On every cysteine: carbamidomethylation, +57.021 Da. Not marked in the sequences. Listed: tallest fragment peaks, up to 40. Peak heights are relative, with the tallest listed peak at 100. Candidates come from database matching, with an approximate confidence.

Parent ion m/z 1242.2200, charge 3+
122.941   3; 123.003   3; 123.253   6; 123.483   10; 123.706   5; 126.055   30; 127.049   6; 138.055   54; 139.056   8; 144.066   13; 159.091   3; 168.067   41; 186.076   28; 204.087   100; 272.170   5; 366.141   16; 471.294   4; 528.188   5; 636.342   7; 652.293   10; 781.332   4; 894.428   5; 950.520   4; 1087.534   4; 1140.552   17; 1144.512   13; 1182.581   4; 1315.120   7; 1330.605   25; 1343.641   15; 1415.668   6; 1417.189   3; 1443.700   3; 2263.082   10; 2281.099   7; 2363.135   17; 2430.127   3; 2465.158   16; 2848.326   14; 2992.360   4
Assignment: TINGIHSN[Glycan:HexNAc4Hex3Fuc1]ISVSYLEGCYPR
P(correct): 90%
Calculated monoisotopic mass: 3723.6343 Da
Precursor mass error: +1.0 ppm
Bonds covered: 8 of 19
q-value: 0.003
Protein: Mucin-2 (MUC2, Q02817)
Residues: 1147-1166
Species: Homo sapiens
Residues whose order the peaks leave open: T1-H6, S7-N8, S10-V11, S12-Y13, G16-Y18, P19-R20
Fragment ions:
122.941   3 (unknown); 123.003   3 (unknown); 123.253   6 (unknown); 123.483   10 (unknown); 123.706   5 (unknown); 126.055   30 (unknown); 127.049   6 (unknown); 138.055   54 (HexNAc fragment); 139.056   8 (unknown); 144.066   13 (HexNAc fragment); 159.091   3 (unknown); 168.067   41 (HexNAc-2H2O); 186.076   28 (HexNAc-H2O); 204.087   100 (HexNAc); 272.170   5 (y2); 366.141   16 (HexHexNAc); 471.294   4 (unknown); 528.188   5 (Hex2HexNAc); 636.342   7 (b6); 652.293   10 (y5); 781.332   4 (y6); 894.428   5 (y7); 950.520   4 (b9); 1087.534   4 (unknown); 1140.552   17 (Y0^2); 1144.512   13 (y9); 1182.581   4 (unknown); 1315.120   7 (Y1+Fuc^2); 1330.605   25 (y11); 1343.641   15 (Y2^2); 1415.668   6 (unknown); 1417.189   3 (unknown); 1443.700   3 (y12); 2263.082   10 (unknown); 2281.099   7 (unknown); 2363.135   17 (unknown); 2430.127   3 (unknown); 2465.158   16 (unknown); 2848.326   14 (Y3); 2992.360   4 (unknown)

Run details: The study's record names Homo sapiens and Trypanosoma cruzi cruzi. Proteolysis: trypsin. MS/MS acquired on TripleTOF 6600.